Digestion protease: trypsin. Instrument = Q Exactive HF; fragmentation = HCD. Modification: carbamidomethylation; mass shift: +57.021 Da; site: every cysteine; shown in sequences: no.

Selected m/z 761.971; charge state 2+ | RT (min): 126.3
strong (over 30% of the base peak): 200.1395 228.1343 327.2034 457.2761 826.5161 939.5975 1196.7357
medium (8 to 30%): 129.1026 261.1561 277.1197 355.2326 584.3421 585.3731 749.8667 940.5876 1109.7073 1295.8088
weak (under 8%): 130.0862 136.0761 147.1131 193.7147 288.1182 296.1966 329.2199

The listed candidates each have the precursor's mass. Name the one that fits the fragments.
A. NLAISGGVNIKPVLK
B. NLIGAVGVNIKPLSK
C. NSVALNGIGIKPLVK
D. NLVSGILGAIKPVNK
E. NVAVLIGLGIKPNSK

Option D.

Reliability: 99%
Assigned peaks: y1-18 at 129.1026 | y1-17 at 130.0862 | y1 at 147.1131 | a2 at 200.1395 | b2 at 228.1343 | y2 at 261.1561 | b3 at 327.2034 | ILGA internal at 355.2326 | y4 at 457.2761 | b6 at 584.3421 | y5 at 585.3731 | y8 at 826.5161 | y9 at 939.5975 | y11 at 1109.7073 | y12 at 1196.7357 | y13 at 1295.8088